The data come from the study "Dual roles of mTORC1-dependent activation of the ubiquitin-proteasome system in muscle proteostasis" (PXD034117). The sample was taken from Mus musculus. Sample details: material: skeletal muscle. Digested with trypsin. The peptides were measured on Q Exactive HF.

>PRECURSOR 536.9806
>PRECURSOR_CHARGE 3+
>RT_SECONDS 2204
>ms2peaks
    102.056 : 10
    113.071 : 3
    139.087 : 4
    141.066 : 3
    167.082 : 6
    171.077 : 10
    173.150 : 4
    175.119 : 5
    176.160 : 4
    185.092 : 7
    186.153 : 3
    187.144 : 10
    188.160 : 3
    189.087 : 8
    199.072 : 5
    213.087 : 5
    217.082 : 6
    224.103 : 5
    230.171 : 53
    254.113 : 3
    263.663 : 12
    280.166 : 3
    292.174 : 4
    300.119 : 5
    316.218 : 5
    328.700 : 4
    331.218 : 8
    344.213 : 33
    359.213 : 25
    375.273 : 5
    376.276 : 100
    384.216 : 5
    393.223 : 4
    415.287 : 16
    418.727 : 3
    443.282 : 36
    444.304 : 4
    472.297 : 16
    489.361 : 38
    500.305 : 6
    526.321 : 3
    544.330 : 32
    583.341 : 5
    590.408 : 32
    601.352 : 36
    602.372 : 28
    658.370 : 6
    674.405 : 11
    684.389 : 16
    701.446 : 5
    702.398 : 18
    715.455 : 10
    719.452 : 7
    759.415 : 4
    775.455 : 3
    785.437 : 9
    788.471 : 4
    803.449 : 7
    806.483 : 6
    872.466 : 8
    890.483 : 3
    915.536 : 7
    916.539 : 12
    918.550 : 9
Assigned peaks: y1 376.28; whole tag 230.17; y2 489.36; b4 601.35; b2 443.28; b1 344.21; y3 590.41; b3 544.33; b5 702.40; b5-H2O 684.39; a2 415.29; a5 674.41; int. TS-H2O 171.08; E immonium 102.06; b6-H2O 785.44; b7-H2O 872.47; int. TS 189.09; y4 719.45; b6 803.45; int. SE 217.08; y5 806.48; b4-H2O 583.34; int. SE-H2O 199.07; a1 316.22; y4-H2O 701.45; y5-H2O 788.47; b7 890.48; a6 775.46; b3-H2O 526.32
Top hit: (+229.16)-NVTGTTSETIK(+229.16)
Conf.: 99%
Modified residues: a TMT 6/10/11-plex tag on the N-terminus and a TMT 6/10/11-plex tag on K11 | Chemical formula: C63[13C]8H123N15[15N]2O24 | Theoretical neutral mass: 1607.9136 Da | Backbone bonds with an ion: 10 of 10 | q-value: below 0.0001 | Source protein: Titin (Ttn, A2ASS6) | Location: 31604-31614 | Protein's organism: Mus musculus | Neutral mass: 1607.920 Da | Residues whose order the peaks leave open: none